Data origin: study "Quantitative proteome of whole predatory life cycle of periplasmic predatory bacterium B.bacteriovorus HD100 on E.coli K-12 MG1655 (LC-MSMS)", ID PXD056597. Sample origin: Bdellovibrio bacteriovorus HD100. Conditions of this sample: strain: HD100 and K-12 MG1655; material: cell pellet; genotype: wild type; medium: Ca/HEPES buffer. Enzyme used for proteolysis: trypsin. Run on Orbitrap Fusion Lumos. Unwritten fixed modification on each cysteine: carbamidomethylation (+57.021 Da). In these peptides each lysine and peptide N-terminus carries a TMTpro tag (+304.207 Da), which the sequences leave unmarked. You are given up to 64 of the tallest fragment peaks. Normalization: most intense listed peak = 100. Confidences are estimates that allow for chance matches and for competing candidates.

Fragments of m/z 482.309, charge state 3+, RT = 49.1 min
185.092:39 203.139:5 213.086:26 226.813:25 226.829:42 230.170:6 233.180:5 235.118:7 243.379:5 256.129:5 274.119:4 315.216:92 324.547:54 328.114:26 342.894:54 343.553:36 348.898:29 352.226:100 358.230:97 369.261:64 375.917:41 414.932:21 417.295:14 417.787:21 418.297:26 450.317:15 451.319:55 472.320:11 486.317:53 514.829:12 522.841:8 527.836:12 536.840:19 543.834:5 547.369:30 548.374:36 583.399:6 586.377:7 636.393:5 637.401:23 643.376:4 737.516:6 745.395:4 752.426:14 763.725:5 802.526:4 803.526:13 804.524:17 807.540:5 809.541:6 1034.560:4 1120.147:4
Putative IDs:
#1 KPHTVAAL 98%
Formula: C54[13C]14H115N13[15N]4O16
Theoretical neutral mass: 1443.9059 Da
Bond coverage: 6 of 7
Order taken from the database: A7-L8
Matched peaks: 203.139 = y2 | 369.261 = b1^2+ | 417.787 = b2^2+ | 486.317 = b3^2+ | 527.836 = b4-H2O^2+ | 536.840 = b4^2+ | 586.377 = b5^2+ | 737.516 = b1